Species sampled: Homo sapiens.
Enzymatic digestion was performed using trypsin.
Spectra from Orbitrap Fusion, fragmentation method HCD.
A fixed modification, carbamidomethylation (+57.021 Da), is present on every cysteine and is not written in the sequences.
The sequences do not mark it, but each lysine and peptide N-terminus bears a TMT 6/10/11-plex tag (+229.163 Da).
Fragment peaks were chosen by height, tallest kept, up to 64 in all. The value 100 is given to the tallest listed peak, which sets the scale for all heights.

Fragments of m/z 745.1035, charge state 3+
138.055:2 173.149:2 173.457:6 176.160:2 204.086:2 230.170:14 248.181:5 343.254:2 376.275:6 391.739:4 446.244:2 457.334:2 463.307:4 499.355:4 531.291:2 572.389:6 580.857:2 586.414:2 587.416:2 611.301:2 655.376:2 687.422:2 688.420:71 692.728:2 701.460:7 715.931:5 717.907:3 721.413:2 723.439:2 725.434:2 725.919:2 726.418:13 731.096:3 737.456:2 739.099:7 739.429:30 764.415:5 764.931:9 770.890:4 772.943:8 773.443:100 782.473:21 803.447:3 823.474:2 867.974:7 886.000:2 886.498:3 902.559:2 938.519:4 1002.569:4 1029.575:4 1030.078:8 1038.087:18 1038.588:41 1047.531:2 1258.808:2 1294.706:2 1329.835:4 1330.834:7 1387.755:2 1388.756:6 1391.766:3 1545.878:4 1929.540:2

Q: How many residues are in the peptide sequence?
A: Residues: 13.

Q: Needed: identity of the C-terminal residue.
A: It is lysine (K).

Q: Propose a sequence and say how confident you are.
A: IRPADQYKDPQSK [near certain, 99%]

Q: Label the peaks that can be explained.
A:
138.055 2 ?
173.149 2 ?
173.457 6 ?
176.160 2 ?
204.086 2 ?
230.170 14 whole tag
248.181 5 ?
343.254 2 b1
376.275 6 y1
391.739 4 b5²⁺
446.244 2 ?
457.334 2 ?
463.307 4 y2
499.355 4 b2
531.291 2 ?
572.389 6 ?
580.857 2 y6²⁺
586.414 2 ?
587.416 2 ?
611.301 2 ?
655.376 2 ?
687.422 2 ?
688.420 71 y4
692.728 2 ?
701.460 7 ?
715.931 5 b8²⁺
717.907 3 y8-NH3²⁺
721.413 2 ?
723.439 2 ?
725.434 2 ?
725.919 2 ?
726.418 13 y8²⁺
731.096 3 ?
737.456 2 ?
739.099 7 p-H2O³⁺
739.429 30 p-NH3³⁺
764.415 5 int(DQYK)
764.931 9 b9-NH3²⁺
770.890 4 ?
772.943 8 ?
773.443 100 b9²⁺
782.473 21 b5
803.447 3 y5
823.474 2 ?
867.974 7 y11²⁺
886.000 2 b11²⁺
886.498 3 b11²⁺ iso1
902.559 2 ?
938.519 4 ?
1002.569 4 ?
1029.575 4 ?
1030.078 8 ?
1038.087 18 ?
1038.588 41 ?
1047.531 2 ?
1258.808 2 ?
1294.706 2 ?
1329.835 4 ?
1330.834 7 ?
1387.755 2 ?
1388.756 6 ?
1391.766 3 ?
1545.878 4 b9
1929.540 2 ?

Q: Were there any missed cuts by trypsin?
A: Missed cleavages: 1; C-terminal to K8.

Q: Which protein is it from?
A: Unconventional myosin-VI (MYO6, Q9UM54), residues 1185 to 1197.

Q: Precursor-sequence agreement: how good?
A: The calculated m/z equals 745.1018; accordingly, the error equals +2.3 ppm.

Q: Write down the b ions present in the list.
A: b1, b2, b5, b8, b9 and b11.